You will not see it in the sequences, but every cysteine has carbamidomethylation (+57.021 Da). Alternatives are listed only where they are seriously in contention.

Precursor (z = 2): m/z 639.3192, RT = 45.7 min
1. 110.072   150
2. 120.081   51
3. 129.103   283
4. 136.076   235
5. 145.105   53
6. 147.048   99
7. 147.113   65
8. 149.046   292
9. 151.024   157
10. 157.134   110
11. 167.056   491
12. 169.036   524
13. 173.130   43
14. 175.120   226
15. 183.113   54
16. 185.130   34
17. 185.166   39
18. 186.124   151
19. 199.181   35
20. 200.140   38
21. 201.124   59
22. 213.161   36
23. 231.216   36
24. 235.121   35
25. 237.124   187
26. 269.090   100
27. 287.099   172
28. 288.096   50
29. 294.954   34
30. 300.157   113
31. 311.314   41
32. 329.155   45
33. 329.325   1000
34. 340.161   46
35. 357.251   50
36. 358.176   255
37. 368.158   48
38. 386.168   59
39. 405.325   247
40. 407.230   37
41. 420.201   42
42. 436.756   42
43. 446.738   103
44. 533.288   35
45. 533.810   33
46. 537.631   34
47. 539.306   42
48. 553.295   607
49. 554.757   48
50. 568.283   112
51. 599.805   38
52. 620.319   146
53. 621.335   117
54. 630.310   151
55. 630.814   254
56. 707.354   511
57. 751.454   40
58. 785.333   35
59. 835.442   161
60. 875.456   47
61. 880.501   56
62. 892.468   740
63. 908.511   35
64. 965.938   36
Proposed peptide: GDGGVGKSSLMNR
How sure: 99%
PTMs: none | Monoisotopic mass: 1276.6194 Da | Precursor mass error: +3.5 ppm | Share of listed intensity explained: 39% | Order not fixed by the main ion series: G1-D2, M11-N12
Peak assignments:
175.120	y1
269.090	b4-H2O
287.099	b4
358.176	a5
368.158	b5-H2O
386.168	b5
420.201	y3
446.738	y8^2
533.288	y4
553.295	y11^2
620.319	y5
630.310	precursor-H2O^2
630.814	precursor-NH3^2
707.354	y6
835.442	y7
892.468	y8

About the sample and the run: The sample originates from Homo sapiens. Tandem mass spectra were obtained by HCD.